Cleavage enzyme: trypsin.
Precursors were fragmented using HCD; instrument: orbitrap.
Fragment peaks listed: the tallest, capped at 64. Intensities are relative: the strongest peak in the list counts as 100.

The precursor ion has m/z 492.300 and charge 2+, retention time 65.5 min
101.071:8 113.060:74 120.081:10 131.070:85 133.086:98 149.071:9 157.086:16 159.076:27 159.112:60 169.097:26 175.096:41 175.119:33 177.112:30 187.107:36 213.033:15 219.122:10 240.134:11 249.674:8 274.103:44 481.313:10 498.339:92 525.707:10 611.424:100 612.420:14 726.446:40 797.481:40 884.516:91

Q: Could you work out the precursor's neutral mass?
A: From (m/z − 1.00728) × 2 we get 982.585 Da.

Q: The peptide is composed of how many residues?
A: It has 9 residues.

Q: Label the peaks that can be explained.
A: {"175.12": "y1+ +R", "498.34": "y4+ +PLI", "249.67": "y4++", "611.42": "y5+ +L", "726.45": "y6+ +D", "797.48": "y7+ +A", "884.52": "y8+ +S", "187.11": "b2+ +VS", "481.31": "y4-NH3+", "169.10": "b2-H2O+", "240.13": "b3-H2O+", "159.11": "a2+", "159.08": "internal SA", "274.10": "internal SAD"}

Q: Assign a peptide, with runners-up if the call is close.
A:
1) VSADLPLIR (99%)